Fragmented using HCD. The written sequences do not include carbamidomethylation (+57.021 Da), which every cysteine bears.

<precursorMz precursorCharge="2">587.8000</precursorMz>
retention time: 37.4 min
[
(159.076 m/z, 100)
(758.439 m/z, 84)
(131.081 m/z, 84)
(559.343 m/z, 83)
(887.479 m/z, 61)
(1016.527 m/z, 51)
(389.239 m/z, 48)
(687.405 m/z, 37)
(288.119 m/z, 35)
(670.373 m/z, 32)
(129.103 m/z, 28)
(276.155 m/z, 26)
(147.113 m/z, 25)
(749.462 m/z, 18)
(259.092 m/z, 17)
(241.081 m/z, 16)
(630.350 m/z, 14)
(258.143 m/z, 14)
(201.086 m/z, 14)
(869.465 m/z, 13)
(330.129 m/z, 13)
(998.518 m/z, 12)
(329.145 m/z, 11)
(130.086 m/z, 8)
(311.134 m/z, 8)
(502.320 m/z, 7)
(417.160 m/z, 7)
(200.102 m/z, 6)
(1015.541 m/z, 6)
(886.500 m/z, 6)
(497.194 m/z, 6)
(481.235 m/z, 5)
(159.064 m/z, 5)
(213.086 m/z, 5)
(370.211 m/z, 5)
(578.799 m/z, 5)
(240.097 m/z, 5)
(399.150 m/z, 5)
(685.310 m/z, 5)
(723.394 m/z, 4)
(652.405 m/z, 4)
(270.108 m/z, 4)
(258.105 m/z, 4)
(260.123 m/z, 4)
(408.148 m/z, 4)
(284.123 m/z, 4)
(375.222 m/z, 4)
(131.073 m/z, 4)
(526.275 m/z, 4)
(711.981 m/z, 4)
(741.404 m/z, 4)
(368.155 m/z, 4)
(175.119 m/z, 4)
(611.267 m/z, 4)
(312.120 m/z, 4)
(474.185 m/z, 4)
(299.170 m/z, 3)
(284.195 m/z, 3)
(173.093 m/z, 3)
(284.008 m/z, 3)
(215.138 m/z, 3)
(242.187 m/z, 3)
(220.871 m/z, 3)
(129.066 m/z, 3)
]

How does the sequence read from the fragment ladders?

Since the precursor at m/z 587.8000 has charge 2+, its neutral mass is 1173.585 Da.

Starting from water plus a proton (19.018), the y series reads from the C-terminus:
y1 147.113: +128.095 = K
y2 276.155: +129.042 = E
y3 389.239: +113.084 = L/I
y4 502.320: +113.081 = L/I
y5 559.343: +57.023 = G
y6 687.405: +128.062 = Q
y7 758.439: +71.034 = A
y8 887.479: +129.040 = possibly E
y9 1016.527: +129.048 = E
Last y ion to whole peptide (MH+): 158.07 = a gap that could be A + S, or G + T

The b ladder begins at 1.007 (a proton) and is read from the N-terminus:
b2 159.076: +158.069 = a gap that could be A + S, or G + T
b3 288.119: +129.043 = E
b4 417.160: +129.041 = possibly E

Putting the steps together: [158.069 Da]E[129.041 Da]AQGLLEK. This is not a full sequence. Mass does not tell L from I, so L stands for either.

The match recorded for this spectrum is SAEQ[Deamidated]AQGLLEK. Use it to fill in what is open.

Gap 158.069 -> SA (158.069)
Gap 129.041 -> Q[Deamidated] (129.043)
The peptide's calculated mass is 1173.588 Da.

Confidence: 99%
Assignments:
m/z 129.103: y1-H2O
m/z 130.086: y1-NH3
m/z 131.081: a2
m/z 147.113: y1
m/z 159.076: b2
m/z 173.093: internal-AE-CO
m/z 200.102: internal-AQ
m/z 201.086: internal-AE
m/z 241.081: internal-EQ[Deamidated]-H2O
m/z 258.143: y2-H2O
m/z 259.092: internal-EQ[Deamidated]
m/z 260.123: a3
m/z 270.108: b3-H2O
m/z 276.155: y2
m/z 284.195: internal-GLL
m/z 288.119: b3
m/z 299.170: internal-QGL
m/z 312.120: internal-AEQ[Deamidated]-H2O
m/z 329.145: internal-Q[Deamidated]AQ
m/z 330.129: internal-AEQ[Deamidated]
m/z 370.211: internal-AQGL
m/z 389.239: y3
m/z 399.150: b4-H2O
m/z 417.160: b4
m/z 502.320: y4
m/z 559.343: y5
m/z 578.799: precursor-H2O 2+
m/z 670.373: y6-NH3
m/z 687.405: y6
m/z 758.439: y7
m/z 869.465: y8-H2O
m/z 887.479: y8
m/z 998.518: y9-H2O
m/z 1016.527: y9